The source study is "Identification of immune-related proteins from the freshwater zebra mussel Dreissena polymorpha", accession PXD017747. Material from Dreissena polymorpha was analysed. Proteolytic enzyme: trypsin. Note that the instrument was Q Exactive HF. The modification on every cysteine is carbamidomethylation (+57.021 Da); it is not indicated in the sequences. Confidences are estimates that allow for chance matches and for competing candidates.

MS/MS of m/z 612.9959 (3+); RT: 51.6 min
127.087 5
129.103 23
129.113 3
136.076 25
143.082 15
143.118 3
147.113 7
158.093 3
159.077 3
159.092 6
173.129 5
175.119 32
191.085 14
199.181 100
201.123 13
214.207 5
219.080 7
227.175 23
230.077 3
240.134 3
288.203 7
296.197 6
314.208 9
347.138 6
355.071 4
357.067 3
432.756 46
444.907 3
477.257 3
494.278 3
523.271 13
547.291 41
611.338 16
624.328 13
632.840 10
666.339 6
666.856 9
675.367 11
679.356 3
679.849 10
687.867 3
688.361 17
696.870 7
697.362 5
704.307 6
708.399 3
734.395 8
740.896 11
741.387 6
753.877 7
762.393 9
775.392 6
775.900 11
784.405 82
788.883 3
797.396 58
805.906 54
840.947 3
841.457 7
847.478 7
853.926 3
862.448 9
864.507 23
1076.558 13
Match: LISMQK[Carbamyl]GGDLGTVYRR (85%); or other (15%)
Modified residues: carbamylation on K6; Elemental formula: C78H133N25O24S; Calculated monoisotopic mass: 1835.9676 Da; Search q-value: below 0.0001; Protein match: Arginine kinase (DPMN_045310, A0A9D4I1A3); Position in protein: 636-651; Species: Dreissena polymorpha; Order not fixed by the main ion series: G7-D9, L10-V13
Fragment matches:
127.087 5 ?
129.103 23 ?
129.113 3 imm(R)
136.076 25 imm(Y)
143.082 15 ?
143.118 3 ?
147.113 7 ?
158.093 3 y1-NH3
159.077 3 internal-GT
159.092 6 ?
173.129 5 internal-IS-CO
175.119 32 y1
191.085 14 internal-SM-CO
199.181 100 a2
201.123 13 internal-IS
214.207 5 ?
219.080 7 internal-SM
227.175 23 b2
230.077 3 internal-GGD
240.134 3 ?
288.203 7 ?
296.197 6 b3-H2O
314.208 9 b3
347.138 6 internal-SMQ
355.071 4 ?
357.067 3 ?
432.756 46 y7++
444.907 3 ?
477.257 3 y3-NH3
494.278 3 y3
523.271 13 ?
547.291 41 y10++
611.338 16 ?
624.328 13 y11-NH3++
632.840 10 y11++
666.339 6 ?
666.856 9 ?
675.367 11 ?
679.356 3 ?
679.849 10 ?
687.867 3 y12-H2O++
688.361 17 y12-NH3++
696.870 7 y12++
697.362 5 ?
704.307 6 ?
708.399 3 ?
734.395 8 y6-NH3
740.896 11 ?
741.387 6 ?
753.877 7 b14++
762.393 9 y13++
775.392 6 ?
775.900 11 ?
784.405 82 b7-NH3
788.883 3 ?
797.396 58 y14-NH3++
805.906 54 y14++
840.947 3 ?
841.457 7 ?
847.478 7 y7-NH3
853.926 3 ?
862.448 9 y15++
864.507 23 y7
1076.558 13 ?